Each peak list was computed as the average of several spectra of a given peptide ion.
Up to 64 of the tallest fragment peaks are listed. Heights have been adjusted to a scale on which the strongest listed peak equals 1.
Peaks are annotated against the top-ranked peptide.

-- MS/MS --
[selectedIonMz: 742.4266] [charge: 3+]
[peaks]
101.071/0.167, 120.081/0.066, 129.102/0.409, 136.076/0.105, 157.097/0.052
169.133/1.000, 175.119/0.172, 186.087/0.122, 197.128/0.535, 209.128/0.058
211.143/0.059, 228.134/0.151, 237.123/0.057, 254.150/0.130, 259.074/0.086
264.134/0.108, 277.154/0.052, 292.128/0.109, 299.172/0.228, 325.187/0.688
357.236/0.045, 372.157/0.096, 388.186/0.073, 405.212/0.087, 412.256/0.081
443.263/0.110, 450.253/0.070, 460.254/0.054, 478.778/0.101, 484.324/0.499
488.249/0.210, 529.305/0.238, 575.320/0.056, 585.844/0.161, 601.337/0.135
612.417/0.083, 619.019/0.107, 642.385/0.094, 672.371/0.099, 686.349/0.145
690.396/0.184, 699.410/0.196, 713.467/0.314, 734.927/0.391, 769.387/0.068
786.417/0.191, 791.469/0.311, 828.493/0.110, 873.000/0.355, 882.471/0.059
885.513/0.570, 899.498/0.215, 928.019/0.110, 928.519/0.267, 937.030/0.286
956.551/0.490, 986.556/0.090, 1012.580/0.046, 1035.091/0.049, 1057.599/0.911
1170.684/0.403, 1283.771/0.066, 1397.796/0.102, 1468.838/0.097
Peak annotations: 169.133 (int(PV-CO)), 1057.599 (y10+), 325.187 (int(PVQ)), 885.513 (y8+), 197.128 (int(PV)), 484.324 (y4+), 956.551 (y9+), 129.102 (a1+), 1170.684 (y11+), 734.927 (y14++), 873.000 (y16++), 713.467 (y6+), 791.469 (y15++), 937.030 (y17++), 928.519 (y17-NH3++), 529.305 (y10++), 299.172 (int(LAN)), 488.249 (int(PVQY)), 699.410 (y13++), 690.396 (y13-H2O++), 175.119 (y1+), 101.071 (Imm-Q), 585.844 (y11++), 228.134 (int(VQ)), 601.337 (int(PVQYL)), 254.150 (b2+), 186.087 (int(AN)), 443.263 (y8++), 928.019 (y17-H2O++), 292.128 (int(QY)), 264.134 (int(QY-CO)), 136.076 (Imm-Y), 478.778 (y9++), 672.371 (int(PVQYLA)), 1468.838 (y14+), 642.385 (y12++), 986.556 (y18++), 405.212 (int(QYL)), 612.417 (y5+), 412.256 (int(LANL)), 1283.771 (y12+), 277.154 (int(YL)), 157.097 (b1+), 1035.091 (y19++), 357.236 (y6++)
Sequences that fit:
1) (+43.01)-IPVQYLANLLTAGDTKPVLR (confidence 0.99)
Source protein: Respiratory nitrate reductase 1 beta chain (narH, P11349)
Taxon: Escherichia coli

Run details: The sample analysed here came from Escherichia coli. The data were collected using HCD fragmentation.